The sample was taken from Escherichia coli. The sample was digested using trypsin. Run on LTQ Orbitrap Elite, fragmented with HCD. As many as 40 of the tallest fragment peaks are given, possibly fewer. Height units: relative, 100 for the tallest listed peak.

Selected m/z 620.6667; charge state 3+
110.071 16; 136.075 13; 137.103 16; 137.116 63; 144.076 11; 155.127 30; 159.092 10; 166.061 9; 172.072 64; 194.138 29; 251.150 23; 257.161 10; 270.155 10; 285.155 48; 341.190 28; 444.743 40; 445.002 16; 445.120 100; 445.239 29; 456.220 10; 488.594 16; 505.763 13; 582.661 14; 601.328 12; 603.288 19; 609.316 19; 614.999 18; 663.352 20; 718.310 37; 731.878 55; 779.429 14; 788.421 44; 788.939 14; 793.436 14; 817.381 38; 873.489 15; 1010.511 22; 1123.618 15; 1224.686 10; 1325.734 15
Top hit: NGIIHTTIGK[Label:13C(6)15N(2)]VDFDADK[Label:13C(6)15N(2)]
Estimated confidence: 0.99
PTMs: a heavy SILAC label on K10 and a heavy SILAC label on K17; Theoretical neutral mass: 1858.9760 Da; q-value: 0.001; Source protein: Large ribosomal subunit protein uL1 (rplA, P0A7L2); Location: 168-184; Taxon: Escherichia coli; Order not fixed by the main ion series: T6-I8, G9-K10
Ions assigned:
b(2): 172.072
y(1)-H2O: 137.116
y(13) 2+: 731.878
b(3): 285.155
y(14) 2+: 788.421
y(7): 817.381
y(6): 718.310
y(1): 155.127
int. GK[Label:13C(6)15N(2)]: 194.138
b(9)-H2O 2+: 445.239
y(3): 341.190
int. IH: 251.150
y(9): 1010.511
y(12) 2+: 663.352
y(5): 603.288
precursor-NH3 3+: 614.999
imm. H: 110.071
y(16) 2+: 873.489
y(14)-H2O 2+: 779.429
y(9) 2+: 505.763
a(2): 144.076
y(4): 456.220
a(3): 257.161
y(2): 270.155